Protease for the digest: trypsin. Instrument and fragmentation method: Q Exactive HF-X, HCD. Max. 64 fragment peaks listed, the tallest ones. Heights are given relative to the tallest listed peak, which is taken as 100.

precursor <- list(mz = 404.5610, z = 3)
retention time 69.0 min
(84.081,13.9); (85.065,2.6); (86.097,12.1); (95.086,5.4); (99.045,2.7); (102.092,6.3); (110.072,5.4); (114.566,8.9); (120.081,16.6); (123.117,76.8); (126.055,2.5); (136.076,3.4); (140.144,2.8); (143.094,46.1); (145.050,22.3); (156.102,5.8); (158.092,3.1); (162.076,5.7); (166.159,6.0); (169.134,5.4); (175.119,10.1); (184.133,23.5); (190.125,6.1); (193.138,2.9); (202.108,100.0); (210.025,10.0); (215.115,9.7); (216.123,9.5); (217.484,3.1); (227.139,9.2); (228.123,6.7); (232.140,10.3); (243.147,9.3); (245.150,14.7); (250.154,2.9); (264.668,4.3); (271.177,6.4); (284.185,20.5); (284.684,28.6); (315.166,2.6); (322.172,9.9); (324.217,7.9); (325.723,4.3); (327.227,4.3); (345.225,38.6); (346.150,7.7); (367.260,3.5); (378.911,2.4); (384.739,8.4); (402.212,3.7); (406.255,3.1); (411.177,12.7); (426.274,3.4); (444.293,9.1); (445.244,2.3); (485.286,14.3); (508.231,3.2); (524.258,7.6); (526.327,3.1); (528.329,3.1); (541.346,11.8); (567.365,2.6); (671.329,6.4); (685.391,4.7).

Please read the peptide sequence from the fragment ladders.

The precursor ion at m/z 404.5610 carries charge 3+, so its neutral mass is 1210.661 Da.

The y series goes from the C-terminus, and its starting value is water plus a proton (19.018):
y1 175.119: +156.101 = R
y2 232.140: +57.021 = G
y3 345.225: +113.085 = L/I
y4 444.293: +99.068 = V
y5 541.346: +97.053 = P
Gap between the last y ion and the whole peptide (MH+): 670.32 = residues not identified by this step

The b ladder begins at 1.007 (a proton) and is read from the N-terminus:
b 411.177: +410.170 = residues not identified by this step
b 524.258: +113.081 = L/I
b 671.329: +147.071 = F

Result: [gap 410.170]LFPVLGR, incomplete where a mass is shown. I and L are not distinguished.

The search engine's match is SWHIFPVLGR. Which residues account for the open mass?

410.170 = SWH (calculated 410.170)
Whole peptide: calculated 1210.661 Da, measured 1210.661.

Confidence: 99%
Annotated peaks: 86.097 imm L/I, 110.072 imm H, 120.081 imm F, 158.092 y1-17, 175.119 y1, 215.115 y2-17, 232.140 y2, 271.177 y5^2, 345.225 y3, 411.177 b3, 444.293 y4, 524.258 b4, 541.346 y5, 671.329 b5